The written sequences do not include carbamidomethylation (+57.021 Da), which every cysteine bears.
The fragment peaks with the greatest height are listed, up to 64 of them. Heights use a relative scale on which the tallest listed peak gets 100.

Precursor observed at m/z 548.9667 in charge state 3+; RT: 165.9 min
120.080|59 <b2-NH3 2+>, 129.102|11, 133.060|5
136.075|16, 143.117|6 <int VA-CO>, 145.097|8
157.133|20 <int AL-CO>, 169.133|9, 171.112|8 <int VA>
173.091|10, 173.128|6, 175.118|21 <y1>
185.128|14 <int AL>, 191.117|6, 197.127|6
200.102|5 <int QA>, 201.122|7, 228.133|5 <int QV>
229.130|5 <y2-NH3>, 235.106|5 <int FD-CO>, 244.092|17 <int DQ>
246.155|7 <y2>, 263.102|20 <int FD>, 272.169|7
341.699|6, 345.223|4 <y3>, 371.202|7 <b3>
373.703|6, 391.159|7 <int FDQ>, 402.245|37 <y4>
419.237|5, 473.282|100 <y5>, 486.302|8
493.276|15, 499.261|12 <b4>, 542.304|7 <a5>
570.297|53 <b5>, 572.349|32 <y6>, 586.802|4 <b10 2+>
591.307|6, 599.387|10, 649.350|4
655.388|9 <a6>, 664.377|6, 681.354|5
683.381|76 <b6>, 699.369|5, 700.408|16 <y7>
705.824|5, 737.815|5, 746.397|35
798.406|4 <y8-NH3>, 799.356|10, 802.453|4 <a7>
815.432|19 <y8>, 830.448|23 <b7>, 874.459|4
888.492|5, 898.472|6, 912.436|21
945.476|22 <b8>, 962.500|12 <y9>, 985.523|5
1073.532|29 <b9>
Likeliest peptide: RVDQALFDQVAGVAR [99%]
Elemental formula: C71H117N23O22; Precursor error: +2.4 ppm; Matched intensity: 72%; Bonds covered: 12 of 14; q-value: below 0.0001; Order not shown by the fragments: R1-D3

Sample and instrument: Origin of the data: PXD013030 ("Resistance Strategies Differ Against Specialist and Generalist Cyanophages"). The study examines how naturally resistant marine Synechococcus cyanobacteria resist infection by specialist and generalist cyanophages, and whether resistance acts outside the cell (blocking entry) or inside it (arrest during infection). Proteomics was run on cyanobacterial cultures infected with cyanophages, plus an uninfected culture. The sample: organism: Synechococcus; treatment: cyanophage infection. Protein digestion was performed with trypsin. Instrument used: Q Exactive. Fragmentation used: HCD.